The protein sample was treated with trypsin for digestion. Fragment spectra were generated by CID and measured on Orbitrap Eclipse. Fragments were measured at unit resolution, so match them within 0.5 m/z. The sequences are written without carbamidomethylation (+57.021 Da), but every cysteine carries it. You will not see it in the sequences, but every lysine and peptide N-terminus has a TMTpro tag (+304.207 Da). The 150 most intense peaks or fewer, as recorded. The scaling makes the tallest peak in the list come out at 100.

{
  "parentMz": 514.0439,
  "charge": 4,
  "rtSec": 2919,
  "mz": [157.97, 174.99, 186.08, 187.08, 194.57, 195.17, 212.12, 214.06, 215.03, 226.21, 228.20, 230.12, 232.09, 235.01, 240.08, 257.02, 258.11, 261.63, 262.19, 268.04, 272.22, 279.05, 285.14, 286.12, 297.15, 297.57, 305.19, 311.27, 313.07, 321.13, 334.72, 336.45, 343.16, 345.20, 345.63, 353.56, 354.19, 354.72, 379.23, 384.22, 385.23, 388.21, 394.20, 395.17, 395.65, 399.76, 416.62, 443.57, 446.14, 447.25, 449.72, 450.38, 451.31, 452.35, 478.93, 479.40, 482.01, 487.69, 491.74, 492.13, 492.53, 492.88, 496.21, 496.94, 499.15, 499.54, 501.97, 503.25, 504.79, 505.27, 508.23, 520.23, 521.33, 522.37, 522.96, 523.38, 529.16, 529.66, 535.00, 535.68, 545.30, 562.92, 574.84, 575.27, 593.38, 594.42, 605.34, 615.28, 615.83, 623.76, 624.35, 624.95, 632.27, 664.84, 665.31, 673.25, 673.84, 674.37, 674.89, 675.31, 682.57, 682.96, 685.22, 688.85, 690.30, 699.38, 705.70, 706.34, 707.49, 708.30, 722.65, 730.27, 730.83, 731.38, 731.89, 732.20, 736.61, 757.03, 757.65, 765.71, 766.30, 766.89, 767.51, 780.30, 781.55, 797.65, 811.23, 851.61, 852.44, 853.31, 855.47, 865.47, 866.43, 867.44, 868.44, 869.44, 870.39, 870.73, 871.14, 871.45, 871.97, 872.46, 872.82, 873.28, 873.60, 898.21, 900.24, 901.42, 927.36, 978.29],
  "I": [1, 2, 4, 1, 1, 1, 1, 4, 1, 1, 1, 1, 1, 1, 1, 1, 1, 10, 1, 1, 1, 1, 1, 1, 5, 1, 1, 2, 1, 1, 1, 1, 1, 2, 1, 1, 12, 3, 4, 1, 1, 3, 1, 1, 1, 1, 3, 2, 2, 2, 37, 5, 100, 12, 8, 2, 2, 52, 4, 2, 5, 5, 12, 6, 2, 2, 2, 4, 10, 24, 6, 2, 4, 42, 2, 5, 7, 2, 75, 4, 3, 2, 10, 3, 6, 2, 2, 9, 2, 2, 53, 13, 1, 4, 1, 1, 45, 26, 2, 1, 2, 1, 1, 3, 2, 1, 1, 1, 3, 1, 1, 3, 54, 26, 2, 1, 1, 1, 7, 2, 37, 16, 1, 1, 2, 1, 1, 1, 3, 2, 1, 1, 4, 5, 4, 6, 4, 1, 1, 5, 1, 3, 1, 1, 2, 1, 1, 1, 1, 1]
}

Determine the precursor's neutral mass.
Applying (m/z − 1.00728) × 4 yields 2052.146 Da.

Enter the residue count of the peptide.
14 residues in total.

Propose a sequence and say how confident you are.
TGAAEREEVVNAAK (prob. 99%)

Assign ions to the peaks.
  451.31 y1
  522.37 y2
  261.63 y2 2+
  593.38 y3
  707.49 y4
  354.19 y4 2+
  574.84 b8 2+
  624.35 b9 2+
  673.84 b10 2+
  730.83 b11 2+
  766.30 b12 2+
  505.27 y2-NH3
  615.28 b9-H2O 2+
  452.35 y1 iso1
  594.42 y3 iso1
  708.30 y4 iso1